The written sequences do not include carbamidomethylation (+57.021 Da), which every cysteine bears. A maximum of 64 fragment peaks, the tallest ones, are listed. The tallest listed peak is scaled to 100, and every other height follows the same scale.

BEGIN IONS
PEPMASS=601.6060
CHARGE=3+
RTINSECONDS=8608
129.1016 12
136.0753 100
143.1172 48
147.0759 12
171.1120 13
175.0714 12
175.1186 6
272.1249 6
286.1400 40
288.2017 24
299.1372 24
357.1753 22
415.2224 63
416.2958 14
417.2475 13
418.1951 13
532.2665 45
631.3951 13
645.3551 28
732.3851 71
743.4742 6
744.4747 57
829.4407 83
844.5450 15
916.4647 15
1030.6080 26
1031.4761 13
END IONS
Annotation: 175.12 (y1 +R) | 288.20 (y2 +L) | 417.25 (y3 +E) | 532.27 (y4 +D) | 645.36 (y5 +I) | 732.39 (y6 +S) | 829.44 (y7 +P) | 415.22 (y7^2) | 916.46 (y8 +S) | 175.07 (b2 +SS) | 147.08 (a2) | 272.12 (internal-DGV) | 136.08 (Imm-Y)
Plausible peptides: {"SSDGVYYDSPSIDELR": 0.99}
Calculated monoisotopic mass: 1801.8006 Da; Precursor error: -2.5 ppm; Backbone bonds with an ion: 9 of 15; Protein match: Basic-amino-acid specific porin OprD (oprD, Q88NK1); Neutral mass: 1801.796 Da

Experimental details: Sample: Pseudomonas putida KT2440. Experimental condition: strain: PaW85 (KT2440 isogenic); material: whole cells; genotype: rluA deletion; medium: M9 glucose + casamino acids; time: mid-log phase. Enzyme: trypsin. The mass spectrometer was LTQ Orbitrap XL.